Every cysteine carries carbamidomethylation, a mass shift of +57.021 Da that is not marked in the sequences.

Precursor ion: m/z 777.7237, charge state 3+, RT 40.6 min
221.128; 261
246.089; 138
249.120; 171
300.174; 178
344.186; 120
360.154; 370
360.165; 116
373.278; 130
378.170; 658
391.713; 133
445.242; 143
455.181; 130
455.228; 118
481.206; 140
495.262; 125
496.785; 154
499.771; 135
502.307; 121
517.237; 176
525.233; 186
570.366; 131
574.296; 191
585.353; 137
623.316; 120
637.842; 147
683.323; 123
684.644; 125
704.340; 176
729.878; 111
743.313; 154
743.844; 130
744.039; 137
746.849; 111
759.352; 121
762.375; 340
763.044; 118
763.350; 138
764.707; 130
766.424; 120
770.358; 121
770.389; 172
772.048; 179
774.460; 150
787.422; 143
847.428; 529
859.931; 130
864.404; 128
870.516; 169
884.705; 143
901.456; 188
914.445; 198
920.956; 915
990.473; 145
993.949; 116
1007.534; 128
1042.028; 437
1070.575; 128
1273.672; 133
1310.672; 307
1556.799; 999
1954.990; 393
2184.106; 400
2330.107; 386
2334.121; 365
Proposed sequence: FTELFGVEHPIAQGGMQWVGK
Posterior probability: 0.90
Modified residues: none
Elemental formula: C108H159N27O29S
Calculated mass: 2330.1518 Da
Mass error: -1.1 ppm
Backbone bonds with an ion: 6 of 20
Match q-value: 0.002
Observed mass: 2330.149 Da
Residues whose order the peaks leave open: G6-A12, Q13-K21
Annotation:
990.473,y9
847.428,y16^2+
920.956,y17^2+
1042.028,y19^2+
2184.106,y20
249.120,b2
378.170,b3
360.154,b3-H2O
221.128,a2
772.048,parent-NH3^3+
246.089,internal-GGM

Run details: The sample was sourced from Caulobacter vibrioides NA1000. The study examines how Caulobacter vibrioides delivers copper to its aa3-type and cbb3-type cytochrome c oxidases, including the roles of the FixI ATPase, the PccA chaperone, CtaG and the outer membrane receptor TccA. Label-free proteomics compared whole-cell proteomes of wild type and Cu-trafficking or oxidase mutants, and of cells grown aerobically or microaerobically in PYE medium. Experimental condition: strain: NA1000; material: whole cells. For digestion, trypsin was used. The mass spectrometer used for acquisition was timsTOF Pro.